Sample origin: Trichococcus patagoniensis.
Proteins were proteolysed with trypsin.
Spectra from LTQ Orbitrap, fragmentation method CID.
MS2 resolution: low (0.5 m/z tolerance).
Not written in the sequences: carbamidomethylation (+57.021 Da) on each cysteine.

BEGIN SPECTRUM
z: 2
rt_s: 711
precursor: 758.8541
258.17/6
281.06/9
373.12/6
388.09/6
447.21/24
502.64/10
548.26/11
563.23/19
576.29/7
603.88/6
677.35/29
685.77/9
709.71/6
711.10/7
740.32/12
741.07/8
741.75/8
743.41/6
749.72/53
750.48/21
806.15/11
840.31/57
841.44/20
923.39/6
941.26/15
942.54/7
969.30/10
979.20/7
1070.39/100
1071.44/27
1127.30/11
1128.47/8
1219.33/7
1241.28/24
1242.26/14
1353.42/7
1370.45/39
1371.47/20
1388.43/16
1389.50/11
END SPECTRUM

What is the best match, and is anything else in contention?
{"YVERYETEGNEK": "99%"}

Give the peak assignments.
447.21 y4, 576.29 y5, 806.15 y7, 969.30 y8, 563.23 y9 2+, 548.26 b4, 711.10 b5, 840.31 b6, 941.26 b7, 1070.39 b8, 1127.30 b9, 1241.28 b10, 1370.45 b11, 685.77 b11 2+, 258.17 y2-H2O, 373.12 y3-NH3, 923.39 b7-H2O, 677.35 y6 or y11 2+, 749.72 prec-H2O 2+, 841.44 b6 isotope, 1071.44 b8 isotope, 1128.47 b9 isotope, 1242.26 b10 isotope, 1371.47 b11 isotope

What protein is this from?
Fe-S cluster assembly protein SufD (C8U37_1127, A0A2T5IIV9), residues 194 to 205.

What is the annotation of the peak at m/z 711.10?
The ion b5 gives the peak at m/z 711.10; it corresponds to the first 5 residues (YVERY), charge 1+.